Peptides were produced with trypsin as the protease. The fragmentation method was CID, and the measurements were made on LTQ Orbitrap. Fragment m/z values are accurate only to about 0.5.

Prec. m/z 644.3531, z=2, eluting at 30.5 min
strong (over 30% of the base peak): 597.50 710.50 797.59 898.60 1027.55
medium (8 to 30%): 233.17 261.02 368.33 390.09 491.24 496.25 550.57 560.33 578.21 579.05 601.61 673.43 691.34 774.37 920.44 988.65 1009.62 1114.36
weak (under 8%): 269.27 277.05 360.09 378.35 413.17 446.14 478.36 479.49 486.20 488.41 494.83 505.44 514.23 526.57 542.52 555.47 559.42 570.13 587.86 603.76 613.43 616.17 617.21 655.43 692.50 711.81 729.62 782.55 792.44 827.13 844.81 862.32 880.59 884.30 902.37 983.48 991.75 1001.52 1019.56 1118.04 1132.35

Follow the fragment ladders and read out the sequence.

The precursor, m/z 644.3531 with charge state 2+, has neutral mass 1286.692 Da.

y series, C-terminal end first, starting from the mass of water plus a proton (19.018):
y2 269.27: +250.25 = maybe H + L/I, or S + Y; order not shown
y3 368.33: +99.06 = V
y4 496.25: +127.92 = K/Q
y5 597.50: +101.25 = T
y6 710.50: +113.00 = L/I
y7 797.59: +87.09 = S
y8 898.60: +101.01 = T
y9 1027.55: +128.95 = E
Between the last y ion and the whole peptide (MH+): 260.15 = maybe E + M, or F + L/I, or L/I + M(+15.99), or P + Y; order not shown

In the b series, reading runs from the N-terminus and begins at a proton (1.007):
b2 261.02: +260.01 = maybe E + M, or F + L/I, or L/I + M(+15.99), or P + Y; order not shown
b3 390.09: +129.07 = E
b4 491.24: +101.15 = T
b5 578.21: +86.97 = S
b6 691.34: +113.13 = L/I
b7 792.44: +101.10 = T
b8 920.44: +128.00 = K/Q
b9 1019.56: +99.12 = V
From: last b ion; to: whole peptide (MH+ - H2O); difference: 250.13 = maybe H + L/I, or S + Y; order not shown

Partial sequence: [gap 260.01]ETSLT(K/Q)V[gap 250.25]. Leu and Ile weigh the same, so both are written L.

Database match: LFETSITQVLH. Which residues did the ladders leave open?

The gap of 260.01 is LF, calculated 260.152.
The gap of 250.25 is LH, calculated 250.143.
The peptide's calculated mass is 1286.687 Da.

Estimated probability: 0.99
Marked peaks: {"597.50": "y(5)", "1027.55": "y(9)", "898.60": "y(8)", "710.50": "y(6)", "797.59": "y(7)", "496.25": "y(4)", "673.43": "b(6)-H2O", "261.02": "b(2)", "1009.62": "y(9)-H2O", "691.34": "b(6)", "233.17": "a(2)", "560.33": "b(5)-H2O", "368.33": "y(3)", "578.21": "b(5)", "491.24": "b(4)", "390.09": "b(3)", "920.44": "b(8)", "774.37": "b(7)-H2O", "902.37": "b(8)-H2O", "478.36": "y(4)-H2O", "1019.56": "b(9)", "792.44": "b(7)", "269.27": "y(2)", "587.86": "y(10)++", "514.23": "y(9)++", "1001.52": "b(9)-H2O", "880.59": "y(8)-H2O"}